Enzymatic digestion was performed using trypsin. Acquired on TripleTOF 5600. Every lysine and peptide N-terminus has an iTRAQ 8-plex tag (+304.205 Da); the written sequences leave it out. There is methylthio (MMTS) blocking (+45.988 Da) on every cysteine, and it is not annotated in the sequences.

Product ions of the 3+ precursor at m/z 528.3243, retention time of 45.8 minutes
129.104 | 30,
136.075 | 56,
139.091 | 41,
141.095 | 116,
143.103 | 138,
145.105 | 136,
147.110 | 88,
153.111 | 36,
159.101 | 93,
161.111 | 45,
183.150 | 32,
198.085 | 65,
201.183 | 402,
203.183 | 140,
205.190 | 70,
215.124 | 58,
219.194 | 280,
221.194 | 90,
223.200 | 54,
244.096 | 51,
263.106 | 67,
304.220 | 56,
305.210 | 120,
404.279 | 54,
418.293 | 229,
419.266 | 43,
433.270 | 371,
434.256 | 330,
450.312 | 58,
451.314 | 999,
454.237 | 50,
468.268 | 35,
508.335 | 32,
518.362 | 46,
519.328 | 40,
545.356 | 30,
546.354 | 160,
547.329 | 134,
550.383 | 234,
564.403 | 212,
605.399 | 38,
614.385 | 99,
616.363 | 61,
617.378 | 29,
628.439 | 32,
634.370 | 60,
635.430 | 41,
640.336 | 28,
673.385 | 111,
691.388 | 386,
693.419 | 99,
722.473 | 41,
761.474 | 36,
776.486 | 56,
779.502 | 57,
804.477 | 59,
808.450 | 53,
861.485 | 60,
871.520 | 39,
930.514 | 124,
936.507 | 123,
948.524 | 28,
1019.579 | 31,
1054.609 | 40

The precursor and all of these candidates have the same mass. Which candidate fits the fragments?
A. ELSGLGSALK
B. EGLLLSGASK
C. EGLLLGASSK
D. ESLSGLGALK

The answer is A. b and y ions that find a matching peak: 13 for A, 2 for B, 2 for C and 7 for D.

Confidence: almost certain
Fragment matches: 451.314: y1; 691.388: b4; 434.256: b1; 564.403: y2; 547.329: b2; 930.514: b7-18; 305.210: intact tag; 673.385: b4-18; 616.363: b3-18; 861.485: b6; 634.370: b3; 804.477: b5; 779.502: y5; 722.473: y4; 635.430: y3; 761.474: y5-18; 1019.579: b8; 948.524: b7